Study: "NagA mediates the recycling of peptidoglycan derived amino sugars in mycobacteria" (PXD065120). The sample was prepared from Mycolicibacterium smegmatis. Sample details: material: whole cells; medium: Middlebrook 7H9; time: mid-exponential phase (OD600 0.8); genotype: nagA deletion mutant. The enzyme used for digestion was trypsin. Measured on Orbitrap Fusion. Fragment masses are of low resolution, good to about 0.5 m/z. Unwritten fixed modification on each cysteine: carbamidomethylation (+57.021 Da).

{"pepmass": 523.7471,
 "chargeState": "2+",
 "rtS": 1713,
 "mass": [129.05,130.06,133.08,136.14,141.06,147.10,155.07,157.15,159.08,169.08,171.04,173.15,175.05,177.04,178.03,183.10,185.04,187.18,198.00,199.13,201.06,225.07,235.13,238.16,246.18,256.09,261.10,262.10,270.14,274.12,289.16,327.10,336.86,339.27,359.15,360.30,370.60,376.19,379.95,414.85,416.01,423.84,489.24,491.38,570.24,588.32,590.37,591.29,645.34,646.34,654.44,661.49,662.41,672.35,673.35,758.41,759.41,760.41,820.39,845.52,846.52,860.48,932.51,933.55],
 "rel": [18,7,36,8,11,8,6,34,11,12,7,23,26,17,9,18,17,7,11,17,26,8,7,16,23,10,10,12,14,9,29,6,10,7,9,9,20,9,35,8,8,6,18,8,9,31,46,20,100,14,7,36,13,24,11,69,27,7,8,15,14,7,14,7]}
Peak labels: 175.05: y1; 491.38: y4; 588.32: y5; 645.34: y6; 758.41: y7; 379.95: y7++; 129.05: b2; 289.16: b3; 157.15: y1-H2O; 261.10: a3; 646.34: y6 isotope; 759.41: y7 isotope
Candidates:
1. GACIGPMGQR - 0.99
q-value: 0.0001
Protein: Transcription termination/antitermination protein NusA (nusA, I7G703)
Location: 233-242
Taxon: Mycolicibacterium smegmatis
Measured neutral mass: 1045.480 Da
Stretches of unproven order: G1-A2, M7-Q9